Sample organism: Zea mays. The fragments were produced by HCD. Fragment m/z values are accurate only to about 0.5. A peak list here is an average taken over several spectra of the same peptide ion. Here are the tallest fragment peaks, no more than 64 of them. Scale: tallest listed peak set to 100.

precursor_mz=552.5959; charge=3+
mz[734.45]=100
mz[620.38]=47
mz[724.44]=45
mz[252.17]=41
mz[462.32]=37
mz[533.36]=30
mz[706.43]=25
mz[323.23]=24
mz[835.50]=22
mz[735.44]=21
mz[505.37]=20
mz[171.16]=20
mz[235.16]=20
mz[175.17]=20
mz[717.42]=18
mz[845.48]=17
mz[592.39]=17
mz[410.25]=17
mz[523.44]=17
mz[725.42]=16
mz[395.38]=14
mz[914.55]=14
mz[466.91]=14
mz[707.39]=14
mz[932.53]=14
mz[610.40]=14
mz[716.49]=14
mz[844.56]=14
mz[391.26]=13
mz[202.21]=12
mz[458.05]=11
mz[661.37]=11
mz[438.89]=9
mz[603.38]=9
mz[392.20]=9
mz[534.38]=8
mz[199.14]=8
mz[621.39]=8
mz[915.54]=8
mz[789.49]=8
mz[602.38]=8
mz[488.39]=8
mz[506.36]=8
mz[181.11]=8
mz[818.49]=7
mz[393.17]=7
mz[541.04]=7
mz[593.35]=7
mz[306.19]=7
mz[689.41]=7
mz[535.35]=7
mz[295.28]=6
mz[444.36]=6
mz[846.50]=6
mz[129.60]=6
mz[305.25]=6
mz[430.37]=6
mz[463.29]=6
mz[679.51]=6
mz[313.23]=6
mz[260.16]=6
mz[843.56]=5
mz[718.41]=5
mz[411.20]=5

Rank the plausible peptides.
1) NHASLSNPTNSAASER: 0.99

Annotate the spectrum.
y1 at 175.17, b2-NH3 at 235.16, b2 at 252.17, a3 at 295.28, b3-H2O at 305.25, b3 at 323.23, y3 at 391.26, b4 at 410.25, y4-H2O at 444.36, y4 at 462.32, y4 iso1 at 463.29, y9^2 at 466.91, b5-H2O at 505.37, b5 at 523.44, y5 at 533.36, y5 iso1 at 534.38, b6-H2O at 592.39, y6-H2O at 602.38, y6-NH3 at 603.38, b6 at 610.40, y6 at 620.38, y6 iso1 at 621.39, b7-H2O at 706.43, y7-NH3 at 717.42, y7-NH3 iso1 at 718.41, b7 at 724.44, b7 iso1 at 725.42, y7 at 734.45, y7 iso1 at 735.44, y8-NH3 at 818.49, y8 at 835.50, y9-H2O at 914.55, y9-H2O iso1 at 915.54, y9 at 932.53

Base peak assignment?
The ion at m/z 734.45 is y7, corresponding to the last 7 residues (NSAASER), charge 1+.

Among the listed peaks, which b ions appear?
b2, b3, b4, b5, b6 and b7.

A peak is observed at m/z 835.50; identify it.
Assignment for m/z 835.50: y8, i.e. the last 8 residues (TNSAASER), charge 1+.